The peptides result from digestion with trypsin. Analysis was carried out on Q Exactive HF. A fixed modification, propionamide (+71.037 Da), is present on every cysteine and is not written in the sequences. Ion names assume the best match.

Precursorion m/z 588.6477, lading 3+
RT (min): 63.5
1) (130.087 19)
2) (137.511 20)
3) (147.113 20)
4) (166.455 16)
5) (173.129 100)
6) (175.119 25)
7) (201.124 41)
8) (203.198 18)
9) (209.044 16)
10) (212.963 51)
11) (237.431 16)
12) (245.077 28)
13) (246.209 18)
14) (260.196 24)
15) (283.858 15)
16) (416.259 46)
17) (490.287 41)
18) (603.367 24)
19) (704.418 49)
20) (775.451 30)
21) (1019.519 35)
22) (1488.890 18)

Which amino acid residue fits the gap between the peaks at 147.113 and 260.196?
Difference 113.083, in line with leucine or isoleucine (L/I) (residue mass 113.084).

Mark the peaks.
y1 +K 147.113; y2 +L 260.196; y4 +TE 490.287; y5 +L 603.367; y6 +T 704.418; y7 +A 775.451; y9 +DE 1019.519; b2 +TV 201.124; y1-NH3 130.087; a2 173.129; internal-DE 245.077

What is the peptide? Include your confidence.
TVTTASALDEATLTELK
Confidence: very strong